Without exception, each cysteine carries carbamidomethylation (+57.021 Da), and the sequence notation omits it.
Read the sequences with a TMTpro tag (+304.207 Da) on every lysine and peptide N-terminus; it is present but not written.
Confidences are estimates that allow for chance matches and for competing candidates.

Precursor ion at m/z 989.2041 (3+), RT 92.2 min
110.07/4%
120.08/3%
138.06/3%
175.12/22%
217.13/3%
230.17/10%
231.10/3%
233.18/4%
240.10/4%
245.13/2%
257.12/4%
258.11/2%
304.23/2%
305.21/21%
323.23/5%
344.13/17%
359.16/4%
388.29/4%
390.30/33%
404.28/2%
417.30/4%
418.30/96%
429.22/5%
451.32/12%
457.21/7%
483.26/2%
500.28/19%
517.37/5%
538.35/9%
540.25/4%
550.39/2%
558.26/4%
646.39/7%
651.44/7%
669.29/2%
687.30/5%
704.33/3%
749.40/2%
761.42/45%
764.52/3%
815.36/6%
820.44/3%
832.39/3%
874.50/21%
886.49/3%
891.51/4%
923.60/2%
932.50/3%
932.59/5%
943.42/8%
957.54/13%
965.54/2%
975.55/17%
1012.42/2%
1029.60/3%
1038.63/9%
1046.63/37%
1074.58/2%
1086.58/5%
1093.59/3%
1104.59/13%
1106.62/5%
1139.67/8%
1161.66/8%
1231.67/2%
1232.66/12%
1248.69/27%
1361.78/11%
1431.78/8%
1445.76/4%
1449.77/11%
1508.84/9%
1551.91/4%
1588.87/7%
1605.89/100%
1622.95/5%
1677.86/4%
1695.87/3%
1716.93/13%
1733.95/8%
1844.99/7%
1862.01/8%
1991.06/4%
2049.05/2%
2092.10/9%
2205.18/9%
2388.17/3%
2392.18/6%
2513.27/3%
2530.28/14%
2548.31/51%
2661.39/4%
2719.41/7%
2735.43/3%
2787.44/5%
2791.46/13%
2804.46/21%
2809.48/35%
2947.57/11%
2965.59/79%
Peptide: IPMDITEQQPFLSDNKPLDR (prob. 99%)
Modified residues: only the fixed ones; Molecular formula: C119[13C]14H215N29[15N]4O40S; Mass error: +1.0 ppm; Explained intensity: 72%; Cleavages seen: 16 of 19; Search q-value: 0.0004; Observed mass: 2964.590 Da; Order not shown by the fragments: P2-M3, P17-D19
Ion assignments:
- 120.08: F immonium
- 175.12: y1
- 217.13: int. PF-CO
- 231.10: int. TE
- 240.10: int. EQ-H2O
- 245.13: int. PF
- 257.12: int. QQ
- 258.11: int. EQ
- 305.21: intact tag
- 344.13: int. PMD
- 359.16: int. TEQ
- 390.30: a1
- 418.30: b1
- 457.21: int. PMDI
- 483.26: y4-NH3
- 500.28: y4
- 558.26: int. PMDIT
- 646.39: b3
- 687.30: int. PMDITE
- 761.42: b4
- 874.50: b5
- 932.59: y5
- 957.54: b6-H2O
- 975.55: b6
- 1029.60: y6-NH3
- 1046.63: y6
- 1086.58: b7-H2O
- 1104.59: b7
- 1161.66: y7
- 1231.67: y8-NH3
- 1232.66: b8
- 1248.69: y8
- 1361.78: y9
- 1508.84: y10
- 1588.87: y11-NH3
- 1605.89: y11
- 1716.93: y12-NH3
- 1733.95: y12
- 1844.99: y13-NH3
- 1862.01: y13
- 1991.06: y14
- 2092.10: y15
- 2205.18: y16
- 2530.28: y19-H2O
- 2548.31: y19
- 2965.59: precursor

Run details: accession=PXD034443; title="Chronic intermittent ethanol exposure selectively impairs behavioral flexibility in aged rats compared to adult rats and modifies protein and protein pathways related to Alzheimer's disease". The specimen is from Rattus norvegicus. Conditions of this sample: material: hippocampus; time: young adult (8 weeks old at start); tmt mix: ethanol gavage and water gavage rats; fraction: 4. Cleavage enzyme: trypsin. These spectra were measured on Q Exactive HF.